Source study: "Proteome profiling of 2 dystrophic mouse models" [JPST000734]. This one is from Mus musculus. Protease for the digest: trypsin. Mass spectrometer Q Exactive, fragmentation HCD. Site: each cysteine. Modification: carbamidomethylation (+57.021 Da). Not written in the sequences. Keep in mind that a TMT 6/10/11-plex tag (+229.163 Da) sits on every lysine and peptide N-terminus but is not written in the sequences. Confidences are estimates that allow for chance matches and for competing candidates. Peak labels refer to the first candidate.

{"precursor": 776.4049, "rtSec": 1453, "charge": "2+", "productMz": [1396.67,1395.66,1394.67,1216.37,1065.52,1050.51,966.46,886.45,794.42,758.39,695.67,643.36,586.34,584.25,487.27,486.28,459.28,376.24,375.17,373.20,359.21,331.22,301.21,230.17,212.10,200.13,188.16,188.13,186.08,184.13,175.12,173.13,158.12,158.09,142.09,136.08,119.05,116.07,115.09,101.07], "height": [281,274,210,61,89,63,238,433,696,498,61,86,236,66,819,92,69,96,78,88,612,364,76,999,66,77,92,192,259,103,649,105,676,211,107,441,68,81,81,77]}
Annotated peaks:
- 175.12: y1
- 794.42: y6
- 966.46: y8
- 1065.52: y9
- 359.21: b1
- 487.27: b2
- 586.34: b3
- 643.36: b4
- 758.39: b5
- 886.45: b6
- 158.09: y1-NH3
- 331.22: a1
- 459.28: a2
- 101.07: Q immonium
- 136.08: Y immonium
- 230.17: cleaved tag
ID: EQVGDQYQTVR
P(correct): 99%
Modified residues: only the fixed ones | Monoisotopic mass: 1550.7892 Da | Mass error: +3.9 ppm | Share of listed intensity explained: 66% | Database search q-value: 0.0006 | Protein match: Laminin subunit beta-2 (Lamb2, Q61292) | Protein positions: 1705-1715 | Taxon: Mus musculus | Order not fixed by the main ion series: Y7-V10